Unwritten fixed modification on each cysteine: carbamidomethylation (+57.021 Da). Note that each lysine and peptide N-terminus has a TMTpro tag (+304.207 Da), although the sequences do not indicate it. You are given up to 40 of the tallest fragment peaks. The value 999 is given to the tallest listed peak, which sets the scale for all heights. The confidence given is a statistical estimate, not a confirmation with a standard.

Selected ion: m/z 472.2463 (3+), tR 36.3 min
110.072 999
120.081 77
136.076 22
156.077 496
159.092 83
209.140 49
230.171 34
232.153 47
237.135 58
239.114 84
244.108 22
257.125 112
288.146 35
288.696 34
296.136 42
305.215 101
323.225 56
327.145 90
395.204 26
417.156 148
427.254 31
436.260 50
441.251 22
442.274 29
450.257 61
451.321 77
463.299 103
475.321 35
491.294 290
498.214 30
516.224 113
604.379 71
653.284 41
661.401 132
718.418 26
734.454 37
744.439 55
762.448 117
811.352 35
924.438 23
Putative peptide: WLGTHVCTH [near certain, 99%]
Modifications: only the fixed ones | Formula: C57[13C]7H96N16[15N]2O16S | Theoretical neutral mass: 1413.7148 Da | Error: +1.6 ppm | Explained intensity: 86% | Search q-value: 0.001 | Organism: Homo sapiens | Specificity: one end was not made by the enzyme
Interpreted peaks: 156.077 y1, 257.125 y2, 417.156 y3, 516.224 y4, 653.284 y5, 327.145 y5²⁺, 811.352 y7, 924.438 y8, 491.294 b1, 604.379 b2, 661.401 b3, 762.448 b4, 450.257 b5²⁺, 239.114 y2-H2O, 498.214 y4-H2O, 744.439 b4-H2O, 441.251 b5-H2O²⁺, 463.299 a1, 734.454 a4, 209.140 internal HV-CO, 237.135 internal HV, 296.136 internal GTH, 395.204 internal GTHV, 110.072 imm. H, 159.092 imm. W, 305.215 intact tag

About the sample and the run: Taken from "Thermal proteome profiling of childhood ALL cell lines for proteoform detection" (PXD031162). organism=Homo sapiens. The sample: material: cells; health: childhood B cell precursor acute lymphoblastic leukemia; extract: soluble protein after heat treatment; fraction: 55. Digestion: trypsin. Fragmentation was carried out by HCD, with Q Exactive HF as the instrument.